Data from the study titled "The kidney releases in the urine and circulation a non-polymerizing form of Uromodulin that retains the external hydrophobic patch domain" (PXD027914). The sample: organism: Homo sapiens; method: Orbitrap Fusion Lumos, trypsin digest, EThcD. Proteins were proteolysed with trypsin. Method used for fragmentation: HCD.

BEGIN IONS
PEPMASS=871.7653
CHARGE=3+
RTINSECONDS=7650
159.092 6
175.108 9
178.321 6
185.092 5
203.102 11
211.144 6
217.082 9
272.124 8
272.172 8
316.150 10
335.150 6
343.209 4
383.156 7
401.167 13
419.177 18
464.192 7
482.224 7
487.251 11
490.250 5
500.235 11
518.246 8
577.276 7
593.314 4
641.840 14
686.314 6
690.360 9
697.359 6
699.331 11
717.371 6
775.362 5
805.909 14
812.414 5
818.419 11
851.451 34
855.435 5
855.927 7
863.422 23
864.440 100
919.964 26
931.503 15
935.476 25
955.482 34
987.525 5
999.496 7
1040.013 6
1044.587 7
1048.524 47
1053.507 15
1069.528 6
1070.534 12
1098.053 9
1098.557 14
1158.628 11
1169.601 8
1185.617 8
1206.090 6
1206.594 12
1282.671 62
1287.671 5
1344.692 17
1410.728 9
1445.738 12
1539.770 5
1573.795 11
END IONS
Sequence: TTSEVWALDAEQPHLAFTC[Carbamidomethyl]LAPR (confidence 99%)
Calculated monoisotopic mass: 2612.2693 Da
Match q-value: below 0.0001
Observed mass: 2612.274 Da
Fragment ions:
immonium W	159.09
a2	175.11
b2-H2O	185.09
b2	203.10
SE internal	217.08
b3-H2O	272.12
y2	272.17
SEV internal	316.15
y3	343.21
b4-H2O	401.17
b4	419.18
a5	490.25
b5-H2O	500.24
b5	518.25
y10^2	593.31
y11^2	641.84
b6-H2O	686.31
y12-NH3^2	697.36
y6	717.37
b7	775.36
y14^2	805.91
y15^2	863.42
y7	864.44
y16^2	919.96
y8	935.48
y17^2	955.48
y18-NH3^2	1040.01
y18^2	1048.52
y19^2	1098.05
y19^2+i	1098.56
y10	1185.62
y21^2	1206.09
y21^2+i	1206.59
y11	1282.67
y12	1410.73
y13	1539.77